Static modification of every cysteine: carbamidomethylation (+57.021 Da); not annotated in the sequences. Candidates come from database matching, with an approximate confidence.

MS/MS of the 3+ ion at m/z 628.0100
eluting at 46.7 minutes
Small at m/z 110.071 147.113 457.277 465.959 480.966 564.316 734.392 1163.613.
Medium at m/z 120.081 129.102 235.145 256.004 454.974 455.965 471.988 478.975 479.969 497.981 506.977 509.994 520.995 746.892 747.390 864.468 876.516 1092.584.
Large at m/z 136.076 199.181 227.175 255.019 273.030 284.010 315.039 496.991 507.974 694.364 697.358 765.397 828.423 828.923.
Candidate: ILYVTEADLVAGNGYRK
Estimated confidence: almost certain
Also possible: -
Formula: C85H136N22O26
Monoisotopic mass: 1880.9996 Da
Precursor mass error: +4.5 ppm
Cleavages seen: 9 of 16
Protein match: Fanconi anemia core complex-associated protein 24 (FAAP24, Q9BTP7)
Location: 58-74
Protein's organism: Homo sapiens
Order not shown by the fragments: T5-E6, D8-L9, G12-R16
Interpreted peaks:
129.10  y1-H2O
136.08  imm(Y)
147.11  y1
199.18  a2
227.18  b2
694.36  y6
697.36  y13^2
746.89  y14^2
747.39  y14^2+i
765.40  y7
828.42  y15^2
828.92  y15^2+i
864.47  y8
1092.58  y10
1163.61  y11

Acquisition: Sample: Homo sapiens. The technique used to fragment the peptides was HCD.